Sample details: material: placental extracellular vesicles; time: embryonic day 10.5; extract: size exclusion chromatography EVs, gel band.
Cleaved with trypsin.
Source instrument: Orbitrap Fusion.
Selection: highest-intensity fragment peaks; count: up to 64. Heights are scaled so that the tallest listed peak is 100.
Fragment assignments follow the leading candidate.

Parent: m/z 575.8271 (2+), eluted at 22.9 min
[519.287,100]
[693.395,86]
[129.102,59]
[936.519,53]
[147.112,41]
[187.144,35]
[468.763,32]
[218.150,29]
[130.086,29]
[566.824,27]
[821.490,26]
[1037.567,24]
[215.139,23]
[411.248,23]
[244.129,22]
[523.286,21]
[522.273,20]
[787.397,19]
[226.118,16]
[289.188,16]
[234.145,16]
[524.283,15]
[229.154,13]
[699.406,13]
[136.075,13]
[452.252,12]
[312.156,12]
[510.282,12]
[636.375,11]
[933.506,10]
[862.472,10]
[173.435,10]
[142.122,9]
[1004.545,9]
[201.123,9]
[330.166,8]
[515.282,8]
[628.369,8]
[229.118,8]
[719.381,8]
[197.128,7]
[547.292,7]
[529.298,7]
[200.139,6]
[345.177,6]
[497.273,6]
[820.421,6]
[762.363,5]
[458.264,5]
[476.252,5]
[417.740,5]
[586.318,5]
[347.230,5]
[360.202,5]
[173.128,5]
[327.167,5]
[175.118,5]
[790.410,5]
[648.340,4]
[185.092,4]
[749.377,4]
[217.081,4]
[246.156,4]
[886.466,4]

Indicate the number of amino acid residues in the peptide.
A total of 11 residues.

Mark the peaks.
519.287 y10(2+), 693.395 y7, 129.102 y1-H2O, 936.519 y9, 147.112 y1, 187.144 a2, 468.763 y9(2+), 218.150 y2, 130.086 y1-NH3, 566.824 p-H2O(2+), 821.490 y8, 1037.567 y10, 215.139 b2, 411.248 y8(2+), 244.129 int DK, 523.286 y5, 289.188 y3, 524.283 y5 M+1, 699.406 b7, 136.075 immonium Y, 452.252 y4, 312.156 b3-H2O, 510.282 y10-H2O(2+), 636.375 y6, 933.506 b9, 862.472 b8, 1004.545 b10, 201.123 y2-NH3, 330.166 b3, 515.282 b5, 628.369 b6, 197.128 b2-H2O, 200.139 y2-H2O, 345.177 int TDK, 497.273 b5-H2O, 458.264 b4, 327.167 int TDK-H2O, 217.081 int TD

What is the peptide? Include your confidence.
{"ITDKGLAYAAK": 0.99}

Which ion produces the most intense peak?
m/z: 519.287 | Ion: y10(2+) | Description: the last 10 residues (TDKGLAYAAK), charge 2+